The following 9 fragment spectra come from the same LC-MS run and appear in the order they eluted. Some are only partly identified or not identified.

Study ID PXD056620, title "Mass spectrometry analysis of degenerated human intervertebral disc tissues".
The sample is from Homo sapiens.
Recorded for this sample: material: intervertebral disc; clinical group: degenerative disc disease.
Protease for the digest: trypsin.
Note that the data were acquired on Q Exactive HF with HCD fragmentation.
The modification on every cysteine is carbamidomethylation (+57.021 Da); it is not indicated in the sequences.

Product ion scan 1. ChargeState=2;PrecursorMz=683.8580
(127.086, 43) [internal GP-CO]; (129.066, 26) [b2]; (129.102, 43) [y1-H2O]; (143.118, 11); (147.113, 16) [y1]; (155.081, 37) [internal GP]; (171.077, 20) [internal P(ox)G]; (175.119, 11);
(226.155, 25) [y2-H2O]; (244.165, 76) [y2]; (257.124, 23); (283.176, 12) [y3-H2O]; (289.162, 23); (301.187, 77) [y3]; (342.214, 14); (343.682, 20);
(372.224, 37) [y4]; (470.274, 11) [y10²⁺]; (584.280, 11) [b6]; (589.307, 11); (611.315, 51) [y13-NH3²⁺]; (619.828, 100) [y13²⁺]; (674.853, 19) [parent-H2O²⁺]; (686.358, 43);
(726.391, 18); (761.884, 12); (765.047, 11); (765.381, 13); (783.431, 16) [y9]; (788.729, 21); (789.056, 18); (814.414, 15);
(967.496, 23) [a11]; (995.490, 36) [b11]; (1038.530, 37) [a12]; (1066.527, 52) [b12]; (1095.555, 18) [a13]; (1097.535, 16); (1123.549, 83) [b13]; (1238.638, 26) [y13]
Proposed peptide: GAP(ox)GERGPSGLAGPK 0.70

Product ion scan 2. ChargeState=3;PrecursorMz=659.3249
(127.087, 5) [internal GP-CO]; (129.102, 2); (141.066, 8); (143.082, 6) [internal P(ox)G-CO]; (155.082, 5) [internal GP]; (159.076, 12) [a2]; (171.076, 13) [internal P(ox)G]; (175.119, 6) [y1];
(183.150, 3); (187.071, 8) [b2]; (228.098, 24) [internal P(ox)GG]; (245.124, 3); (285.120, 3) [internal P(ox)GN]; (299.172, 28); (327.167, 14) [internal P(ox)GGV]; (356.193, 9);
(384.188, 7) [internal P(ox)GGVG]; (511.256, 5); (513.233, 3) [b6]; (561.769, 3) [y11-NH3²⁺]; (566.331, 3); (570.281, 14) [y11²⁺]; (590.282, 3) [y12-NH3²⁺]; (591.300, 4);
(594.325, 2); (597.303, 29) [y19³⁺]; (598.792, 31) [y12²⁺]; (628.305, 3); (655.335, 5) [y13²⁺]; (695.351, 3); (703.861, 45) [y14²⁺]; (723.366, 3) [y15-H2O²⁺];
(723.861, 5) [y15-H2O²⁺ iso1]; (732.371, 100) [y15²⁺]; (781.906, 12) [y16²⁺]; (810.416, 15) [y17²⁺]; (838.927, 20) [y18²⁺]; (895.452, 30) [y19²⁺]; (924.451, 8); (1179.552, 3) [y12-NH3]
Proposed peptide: GEP(ox)GGVGPIGPP(ox)GERGAP(ox)GNR 0.65

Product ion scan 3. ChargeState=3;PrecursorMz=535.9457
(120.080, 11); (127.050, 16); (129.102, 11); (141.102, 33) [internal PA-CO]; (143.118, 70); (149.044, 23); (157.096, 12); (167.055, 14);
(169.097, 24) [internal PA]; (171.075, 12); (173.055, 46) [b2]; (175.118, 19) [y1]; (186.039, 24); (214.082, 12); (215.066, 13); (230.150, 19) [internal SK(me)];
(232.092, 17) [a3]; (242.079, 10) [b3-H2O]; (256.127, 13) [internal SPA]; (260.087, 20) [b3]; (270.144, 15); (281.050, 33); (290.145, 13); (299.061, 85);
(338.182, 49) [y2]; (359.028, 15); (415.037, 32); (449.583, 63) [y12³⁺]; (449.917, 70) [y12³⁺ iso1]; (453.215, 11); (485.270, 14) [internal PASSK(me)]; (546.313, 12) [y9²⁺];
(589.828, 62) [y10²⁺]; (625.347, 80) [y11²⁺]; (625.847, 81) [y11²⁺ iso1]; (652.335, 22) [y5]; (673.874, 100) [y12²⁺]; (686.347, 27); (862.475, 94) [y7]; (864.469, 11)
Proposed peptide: GDSPASSK(me)PISINYR 0.85
Calculated monoisotopic mass: 1604.8158 Da | Protein: Fibronectin (FN1, P02751) | Residues: 1616-1630

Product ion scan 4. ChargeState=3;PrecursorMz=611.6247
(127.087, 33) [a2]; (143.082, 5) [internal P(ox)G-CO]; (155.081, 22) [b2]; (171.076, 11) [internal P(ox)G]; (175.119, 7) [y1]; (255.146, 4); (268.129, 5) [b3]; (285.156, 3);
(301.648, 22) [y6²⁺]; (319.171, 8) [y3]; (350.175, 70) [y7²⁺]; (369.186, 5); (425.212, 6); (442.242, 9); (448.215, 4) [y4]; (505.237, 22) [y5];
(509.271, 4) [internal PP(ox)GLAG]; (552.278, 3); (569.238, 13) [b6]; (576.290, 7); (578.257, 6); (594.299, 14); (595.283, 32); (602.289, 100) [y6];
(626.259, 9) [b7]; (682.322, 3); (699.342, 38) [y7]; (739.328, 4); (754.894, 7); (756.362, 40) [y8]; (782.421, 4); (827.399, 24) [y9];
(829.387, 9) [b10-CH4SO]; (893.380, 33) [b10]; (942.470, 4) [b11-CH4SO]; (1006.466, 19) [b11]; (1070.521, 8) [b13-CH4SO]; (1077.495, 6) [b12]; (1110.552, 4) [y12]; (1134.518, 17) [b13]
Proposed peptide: GPP(ox)GPM(ox)GPP(ox)GLAGPPGESGR 0.35; GPP(ox)GP(ox)MGPP(ox)GLAGPPGESGR 0.25

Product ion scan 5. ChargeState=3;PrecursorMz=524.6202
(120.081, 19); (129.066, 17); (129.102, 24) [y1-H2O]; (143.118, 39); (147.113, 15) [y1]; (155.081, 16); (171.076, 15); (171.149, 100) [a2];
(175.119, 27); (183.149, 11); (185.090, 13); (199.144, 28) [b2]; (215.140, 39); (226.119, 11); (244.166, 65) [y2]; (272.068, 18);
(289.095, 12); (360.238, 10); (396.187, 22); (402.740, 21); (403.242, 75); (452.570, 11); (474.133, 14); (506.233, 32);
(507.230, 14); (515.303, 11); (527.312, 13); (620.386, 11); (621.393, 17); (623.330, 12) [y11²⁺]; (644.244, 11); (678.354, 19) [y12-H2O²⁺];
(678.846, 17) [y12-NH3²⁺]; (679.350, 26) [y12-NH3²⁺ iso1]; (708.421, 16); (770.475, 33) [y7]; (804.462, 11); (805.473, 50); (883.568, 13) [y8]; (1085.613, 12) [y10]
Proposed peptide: VVQCSDLGLDK(me)VPK 0.75; VVQCSDLGLD(me)KVPK 0.10
Protein: Decorin (DCN, P07585) | Residues: 64-77

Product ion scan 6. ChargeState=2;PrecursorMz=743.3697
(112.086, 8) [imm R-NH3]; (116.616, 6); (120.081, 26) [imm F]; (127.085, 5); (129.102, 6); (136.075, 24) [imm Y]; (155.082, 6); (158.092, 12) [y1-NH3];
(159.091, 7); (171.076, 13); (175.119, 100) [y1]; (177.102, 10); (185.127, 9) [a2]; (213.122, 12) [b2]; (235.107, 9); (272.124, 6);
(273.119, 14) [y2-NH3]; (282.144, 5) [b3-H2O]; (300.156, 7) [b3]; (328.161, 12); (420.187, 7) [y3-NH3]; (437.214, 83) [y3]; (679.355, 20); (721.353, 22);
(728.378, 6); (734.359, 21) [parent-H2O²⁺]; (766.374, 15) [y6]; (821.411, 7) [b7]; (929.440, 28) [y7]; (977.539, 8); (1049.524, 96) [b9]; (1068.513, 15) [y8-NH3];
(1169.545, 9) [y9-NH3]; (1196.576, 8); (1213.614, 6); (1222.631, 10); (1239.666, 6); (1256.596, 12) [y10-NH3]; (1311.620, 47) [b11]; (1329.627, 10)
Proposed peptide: (fo)-AISTRYTLDFDR 0.85
Calculated monoisotopic mass: 1484.7260 Da | Protein: Aggrecan core protein (ACAN, P16112) | Residues: 159-170

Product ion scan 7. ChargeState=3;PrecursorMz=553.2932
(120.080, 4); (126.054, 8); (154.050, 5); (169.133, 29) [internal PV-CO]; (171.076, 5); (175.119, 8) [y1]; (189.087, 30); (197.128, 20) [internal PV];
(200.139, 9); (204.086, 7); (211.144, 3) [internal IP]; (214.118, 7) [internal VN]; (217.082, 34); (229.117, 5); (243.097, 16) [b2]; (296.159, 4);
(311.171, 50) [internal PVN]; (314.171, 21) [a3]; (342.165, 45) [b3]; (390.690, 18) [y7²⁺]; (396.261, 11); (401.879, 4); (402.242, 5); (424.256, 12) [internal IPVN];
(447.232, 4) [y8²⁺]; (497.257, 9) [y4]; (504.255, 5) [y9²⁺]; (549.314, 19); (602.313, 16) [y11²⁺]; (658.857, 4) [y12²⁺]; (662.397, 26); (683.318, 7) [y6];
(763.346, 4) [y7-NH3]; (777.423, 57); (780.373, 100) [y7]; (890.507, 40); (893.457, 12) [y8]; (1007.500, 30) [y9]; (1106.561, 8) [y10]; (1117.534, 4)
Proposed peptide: (fo)-VDVIPVNLPGEHGQR 0.85
Calculated monoisotopic mass: 1656.8584 Da | Protein: Fibronectin (FN1, P02751) | Residues: 939-953

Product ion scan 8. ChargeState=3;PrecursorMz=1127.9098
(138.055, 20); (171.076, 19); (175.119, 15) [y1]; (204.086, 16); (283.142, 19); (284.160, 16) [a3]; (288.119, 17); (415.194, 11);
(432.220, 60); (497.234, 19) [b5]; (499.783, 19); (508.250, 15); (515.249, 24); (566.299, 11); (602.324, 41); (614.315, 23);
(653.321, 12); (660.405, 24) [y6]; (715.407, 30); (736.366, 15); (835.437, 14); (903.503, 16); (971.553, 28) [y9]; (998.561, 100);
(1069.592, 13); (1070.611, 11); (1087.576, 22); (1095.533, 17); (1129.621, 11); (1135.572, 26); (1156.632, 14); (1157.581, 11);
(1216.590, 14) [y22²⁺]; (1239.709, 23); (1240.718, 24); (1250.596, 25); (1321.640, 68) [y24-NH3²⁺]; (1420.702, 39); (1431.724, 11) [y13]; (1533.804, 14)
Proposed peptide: VPN(deam)QGIIINPMLSDETNICN(deam)GKPVDGLTTLR 0.25; VPNQGIIINPMLSDETNICN(deam)GKPVDGLTTLR picked at isotope +1 0.20; VPNQ(deam)GIIINPMLSDETNICN(deam)GKPVDGLTTLR 0.10

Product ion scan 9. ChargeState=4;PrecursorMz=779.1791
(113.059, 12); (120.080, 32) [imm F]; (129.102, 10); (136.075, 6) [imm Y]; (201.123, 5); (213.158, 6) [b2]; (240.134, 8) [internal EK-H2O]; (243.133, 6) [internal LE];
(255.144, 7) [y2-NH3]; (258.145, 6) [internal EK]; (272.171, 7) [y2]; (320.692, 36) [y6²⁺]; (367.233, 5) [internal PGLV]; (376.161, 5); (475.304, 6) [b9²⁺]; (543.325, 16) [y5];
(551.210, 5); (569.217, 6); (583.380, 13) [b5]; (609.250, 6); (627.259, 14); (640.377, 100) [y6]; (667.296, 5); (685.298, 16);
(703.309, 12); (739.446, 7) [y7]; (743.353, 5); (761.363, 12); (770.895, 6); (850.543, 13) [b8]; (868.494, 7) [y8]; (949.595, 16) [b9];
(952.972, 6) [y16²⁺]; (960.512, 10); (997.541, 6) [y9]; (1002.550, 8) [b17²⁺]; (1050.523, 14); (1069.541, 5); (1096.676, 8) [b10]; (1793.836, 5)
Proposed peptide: VLEKLPGLVFLYMEKN(deam)QLEEVPSALPR 0.65; VLEKLPGLVFLYMEKNQ(deam)LEEVPSALPR 0.25
Protein: Prolargin (PRELP, P51888) | Residues: 145-171